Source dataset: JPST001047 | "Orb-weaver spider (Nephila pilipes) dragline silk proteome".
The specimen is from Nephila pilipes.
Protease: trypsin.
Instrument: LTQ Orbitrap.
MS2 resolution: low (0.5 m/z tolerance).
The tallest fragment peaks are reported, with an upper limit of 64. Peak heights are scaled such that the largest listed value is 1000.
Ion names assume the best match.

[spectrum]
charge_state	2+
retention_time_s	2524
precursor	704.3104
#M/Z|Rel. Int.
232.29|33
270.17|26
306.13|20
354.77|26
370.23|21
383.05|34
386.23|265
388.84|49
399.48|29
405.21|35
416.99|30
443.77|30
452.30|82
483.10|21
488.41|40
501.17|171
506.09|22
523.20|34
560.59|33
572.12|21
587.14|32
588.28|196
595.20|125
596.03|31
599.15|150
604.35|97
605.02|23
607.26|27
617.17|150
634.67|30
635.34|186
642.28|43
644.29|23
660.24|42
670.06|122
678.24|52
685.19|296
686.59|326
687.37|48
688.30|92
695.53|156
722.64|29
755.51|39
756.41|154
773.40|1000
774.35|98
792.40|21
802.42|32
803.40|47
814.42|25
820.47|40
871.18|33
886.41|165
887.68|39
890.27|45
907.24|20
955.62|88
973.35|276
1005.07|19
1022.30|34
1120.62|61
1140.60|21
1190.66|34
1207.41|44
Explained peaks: {"232.29": "y2 +GR", "386.23": "y4 +GN[Ammonia-loss]", "501.17": "y5 +D", "588.28": "y6 +S", "773.40": "y8 +AN", "886.41": "y9 +I", "443.77": "y9++", "973.35": "y10 +S", "1120.62": "y11 +F", "604.35": "y12++ +S", "635.34": "b6", "820.47": "b8 +AN", "756.41": "y8-NH3", "270.17": "b3-H2O", "688.30": "b7-H2O", "802.42": "b8-H2O", "803.40": "b8-NH3", "607.26": "a6", "792.40": "a8", "695.53": "parent-H2O++", "774.35": "y8 13C"}
Putative peptide: AESFSIANSDGN[Ammonia-loss]GR (more likely than not)
Neutral mass: 1406.606 Da